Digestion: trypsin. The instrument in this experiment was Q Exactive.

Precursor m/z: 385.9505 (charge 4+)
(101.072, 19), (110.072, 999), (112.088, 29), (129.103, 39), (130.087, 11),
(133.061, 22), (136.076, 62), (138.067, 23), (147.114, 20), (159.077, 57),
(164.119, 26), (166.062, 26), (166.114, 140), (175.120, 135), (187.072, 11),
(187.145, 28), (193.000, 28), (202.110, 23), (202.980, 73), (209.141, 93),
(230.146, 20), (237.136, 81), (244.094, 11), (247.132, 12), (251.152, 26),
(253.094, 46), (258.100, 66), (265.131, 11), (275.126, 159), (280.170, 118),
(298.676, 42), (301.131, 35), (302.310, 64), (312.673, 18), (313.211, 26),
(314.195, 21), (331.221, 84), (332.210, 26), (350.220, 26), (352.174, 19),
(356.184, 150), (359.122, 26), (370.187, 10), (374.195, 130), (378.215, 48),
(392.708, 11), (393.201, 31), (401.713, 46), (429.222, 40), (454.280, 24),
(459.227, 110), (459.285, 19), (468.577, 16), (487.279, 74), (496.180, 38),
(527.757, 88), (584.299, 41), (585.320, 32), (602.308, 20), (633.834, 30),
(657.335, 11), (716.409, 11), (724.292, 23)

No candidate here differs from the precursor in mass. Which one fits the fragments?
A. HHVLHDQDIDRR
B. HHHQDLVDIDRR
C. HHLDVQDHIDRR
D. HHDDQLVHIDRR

Answer: A

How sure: confident, 99%
Ion assignments:
101.072	imm. Q
110.072	imm. H
112.088	imm. R-NH3
138.067	b2++
166.114	y2++
175.120	y1
209.141	int(HV-CO)
237.136	int(HV)
244.094	int(DQ)
247.132	a2
251.152	int(LH)
253.094	int(HD)
275.126	b2
280.170	y4++
312.673	b5++
313.211	y2-H2O
314.195	y2-NH3
331.221	y2
350.220	int(HVL)
352.174	y8+++
356.184	b3-H2O
359.122	int(DQD)
370.187	b6++
374.195	b3
392.708	y6-H2O++
393.201	y6-NH3++
401.713	y6++
429.222	y3-NH3
459.227	y7++
459.285	a4
468.577	y11+++
487.279	b4
496.180	int(HDQD)
527.757	y8++
584.299	y9++
633.834	y10++
657.335	y5-NH3